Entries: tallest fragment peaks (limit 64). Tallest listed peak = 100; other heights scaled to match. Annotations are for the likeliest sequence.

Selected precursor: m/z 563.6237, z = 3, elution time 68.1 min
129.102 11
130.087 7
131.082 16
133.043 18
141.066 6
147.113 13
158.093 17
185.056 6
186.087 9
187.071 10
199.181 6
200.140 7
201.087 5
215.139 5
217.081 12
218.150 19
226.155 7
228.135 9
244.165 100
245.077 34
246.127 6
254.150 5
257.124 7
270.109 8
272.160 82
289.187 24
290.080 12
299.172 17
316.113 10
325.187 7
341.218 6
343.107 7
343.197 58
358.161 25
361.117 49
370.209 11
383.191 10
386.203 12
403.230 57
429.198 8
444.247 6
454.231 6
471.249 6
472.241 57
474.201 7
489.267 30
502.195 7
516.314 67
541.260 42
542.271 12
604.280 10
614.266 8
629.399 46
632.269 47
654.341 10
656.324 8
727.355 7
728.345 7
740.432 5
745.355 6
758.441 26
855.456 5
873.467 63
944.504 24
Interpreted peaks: {"y1": 147.113, "y2": 218.150, "y3": 289.187, "y4": 403.230, "y5": 516.314, "y6": 629.399, "y7": 758.441, "y8": 873.467, "y9": 944.504, "b2": 272.160, "b3": 343.197, "b4": 472.241, "b5": 632.269, "b6": 745.355, "y1-H2O": 129.102, "y1-NH3": 130.087, "y2-H2O": 200.140, "y4-NH3": 386.203, "y7-H2O": 740.432, "y8-H2O": 855.456, "b2-H2O": 254.150, "b3-H2O": 325.187, "b4-H2O": 454.231, "b5-H2O": 614.266, "a1": 131.082, "a2": 244.165, "a4": 444.247, "a5": 604.280, "internal NA-CO": 158.093, "internal NA": 186.087, "internal AD": 187.071, "internal AE": 201.087, "internal DE-CO": 217.081, "internal IN": 228.135, "internal DE": 245.077, "internal NAA": 257.124, "internal EC[Carbamidomethyl]": 290.080, "internal INA": 299.172, "internal ADE": 316.113, "internal LIN": 341.218, "internal AEC[Carbamidomethyl]-H2O": 343.107, "internal DEL": 358.161, "internal AEC[Carbamidomethyl]": 361.117, "internal INAA": 370.209, "internal LADE": 429.198, "internal IAEC[Carbamidomethyl]": 474.201, "imm. C(cam)": 133.043}
Best hit: [Carbamidomethyl]-TIAEC[Carbamidomethyl]LADELINAAK [favoured]

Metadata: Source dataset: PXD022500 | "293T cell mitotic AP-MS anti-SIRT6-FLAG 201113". Species of origin: Homo sapiens. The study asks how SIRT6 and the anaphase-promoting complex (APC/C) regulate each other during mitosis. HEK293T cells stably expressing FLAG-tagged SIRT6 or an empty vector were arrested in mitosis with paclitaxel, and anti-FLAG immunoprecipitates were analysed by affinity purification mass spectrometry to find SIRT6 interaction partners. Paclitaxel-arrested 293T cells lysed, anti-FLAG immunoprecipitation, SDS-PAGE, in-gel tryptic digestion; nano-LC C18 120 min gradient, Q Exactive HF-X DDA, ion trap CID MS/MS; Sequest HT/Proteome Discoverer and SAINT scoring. Conditions of this sample: strain: HEK293T; material: cells; treatment: paclitaxel (mitotic arrest); time: mitosis; medium: DMEM with 10% fetal bovine serum; extract: anti-FLAG immunoprecipitation, in-gel digest. The proteins had been digested by trypsin. The spectra were recorded with HCD fragmentation.